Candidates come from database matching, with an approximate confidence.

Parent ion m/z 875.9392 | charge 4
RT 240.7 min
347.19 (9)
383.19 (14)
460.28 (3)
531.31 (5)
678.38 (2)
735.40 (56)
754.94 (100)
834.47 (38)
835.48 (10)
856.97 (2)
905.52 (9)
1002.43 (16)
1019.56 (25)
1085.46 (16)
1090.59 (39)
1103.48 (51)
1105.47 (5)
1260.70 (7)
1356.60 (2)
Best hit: TPGHPEYGYTPGVETTTGPLGQGIANAVGFALAEK 90%
Modifications: none | Cleavages seen: 12 of 34 | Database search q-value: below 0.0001
Annotation:
- 347.19: y3
- 460.28: y4
- 531.31: y5
- 678.38: y6
- 735.40: y7
- 834.47: y8
- 1019.56: y10
- 1090.59: y11
- 1260.70: y13
- 856.97: y18^2+
- 1002.43: b9
- 1103.48: b10
- 1085.46: b10-H2O
- 383.19: int(PGVE)

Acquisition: The specimen is from Pseudomonas putida KT2440. Sample details: strain: PaW85 (KT2440 isogenic); material: whole cells; genotype: rluA deletion; medium: M9 glucose + casamino acids; time: mid-log phase. The digestion used trypsin. The mass spectrometer was LTQ Orbitrap XL.